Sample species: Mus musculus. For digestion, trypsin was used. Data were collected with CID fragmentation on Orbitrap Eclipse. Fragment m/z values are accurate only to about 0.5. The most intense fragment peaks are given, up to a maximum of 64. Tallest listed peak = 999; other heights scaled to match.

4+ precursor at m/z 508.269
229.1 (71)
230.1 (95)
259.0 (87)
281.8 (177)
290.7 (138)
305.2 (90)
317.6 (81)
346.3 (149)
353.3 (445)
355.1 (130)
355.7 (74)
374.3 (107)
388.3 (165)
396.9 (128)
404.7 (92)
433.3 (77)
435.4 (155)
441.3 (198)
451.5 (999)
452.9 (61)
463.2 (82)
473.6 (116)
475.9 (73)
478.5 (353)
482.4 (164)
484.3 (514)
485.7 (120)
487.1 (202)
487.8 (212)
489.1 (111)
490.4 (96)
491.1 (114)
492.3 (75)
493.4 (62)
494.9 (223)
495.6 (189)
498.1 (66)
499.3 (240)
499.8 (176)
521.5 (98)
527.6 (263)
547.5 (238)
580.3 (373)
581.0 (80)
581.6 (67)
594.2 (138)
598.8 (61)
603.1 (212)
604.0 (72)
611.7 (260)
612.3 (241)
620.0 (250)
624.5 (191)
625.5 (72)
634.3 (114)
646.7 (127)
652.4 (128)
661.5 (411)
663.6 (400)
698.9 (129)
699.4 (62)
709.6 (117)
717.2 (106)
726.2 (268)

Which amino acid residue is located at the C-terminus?
Lysine [K].

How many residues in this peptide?
Length: 13 residues.

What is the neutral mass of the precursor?
Neutral mass: 2029.047 Da; formula: (m/z − 1.00728) × 4.

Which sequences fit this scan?
[+304.2071]-QSNASSDVEVEEK[+304.2071] - 99%

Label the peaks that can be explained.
[(353.3, "b4++"), (451.5, "y1"), (547.5, "b8++"), (580.3, "y2"), (611.7, "b9++"), (620.0, "y8++"), (634.3, "b3"), (661.5, "b10++"), (663.6, "y9++"), (698.9, "y10++"), (726.2, "b11++")]